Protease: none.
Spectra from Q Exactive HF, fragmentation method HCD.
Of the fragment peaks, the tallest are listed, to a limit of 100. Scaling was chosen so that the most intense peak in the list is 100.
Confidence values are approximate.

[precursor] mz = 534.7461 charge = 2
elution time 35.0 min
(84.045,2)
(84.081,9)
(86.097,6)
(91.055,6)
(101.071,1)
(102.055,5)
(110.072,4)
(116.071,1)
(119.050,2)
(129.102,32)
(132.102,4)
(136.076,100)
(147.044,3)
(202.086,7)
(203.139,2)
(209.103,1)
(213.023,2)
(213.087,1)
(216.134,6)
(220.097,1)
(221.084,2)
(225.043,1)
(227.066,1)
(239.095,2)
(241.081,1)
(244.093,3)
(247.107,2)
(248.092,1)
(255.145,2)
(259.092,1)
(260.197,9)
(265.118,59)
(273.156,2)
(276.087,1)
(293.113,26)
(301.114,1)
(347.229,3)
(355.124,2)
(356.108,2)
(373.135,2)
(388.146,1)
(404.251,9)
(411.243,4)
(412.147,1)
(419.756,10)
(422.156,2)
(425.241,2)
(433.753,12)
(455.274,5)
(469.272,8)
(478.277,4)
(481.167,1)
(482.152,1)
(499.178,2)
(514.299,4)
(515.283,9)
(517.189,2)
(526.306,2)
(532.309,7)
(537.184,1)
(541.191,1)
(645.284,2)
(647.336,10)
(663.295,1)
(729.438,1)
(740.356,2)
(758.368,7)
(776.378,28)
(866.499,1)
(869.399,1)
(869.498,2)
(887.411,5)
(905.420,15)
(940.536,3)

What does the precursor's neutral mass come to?
With 1.00728 as the proton mass, (m/z − 1.00728) × 2 = 1067.478 Da.

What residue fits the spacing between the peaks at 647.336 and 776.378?
Peak-to-peak difference 129.042; matches glutamate (E), residue mass 129.043.

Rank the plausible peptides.
YEEDQGSKL, probability 0.99

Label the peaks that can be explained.
Imm-E-H2O at 84.05 | Imm-K-NH3 at 84.08 | Imm-L/I at 86.10 | Imm-Q at 101.07 | Imm-E at 102.06 | y1 at 132.10 | Imm-Y at 136.08 | int SK at 216.13 | int EE-H2O at 241.08 | int DQ at 244.09 | int GSK-H2O at 255.15 | int EE at 259.09 | y2 at 260.20 | a2 at 265.12 | int GSK at 273.16 | b2 at 293.11 | int DQG at 301.11 | y3 at 347.23 | int EDQ-H2O at 355.12 | int EDQ at 373.14 | int DQGS at 388.15 | y4 at 404.25 | b3 at 422.16 | y5-H2O at 514.30 | y5-NH3 at 515.28 | y5 at 532.31 | b4 at 537.18 | y6 at 647.34 | y7-H2O at 758.37 | y7 at 776.38 | y8-H2O at 887.41 | y8 at 905.42
Apparently also in the isolation window: KAIRPYHAL/2 at m/z 534.82, with y2 at 203.14 | b6 at 729.44 | b7 at 866.50 | y7 at 869.50 | y8 at 940.54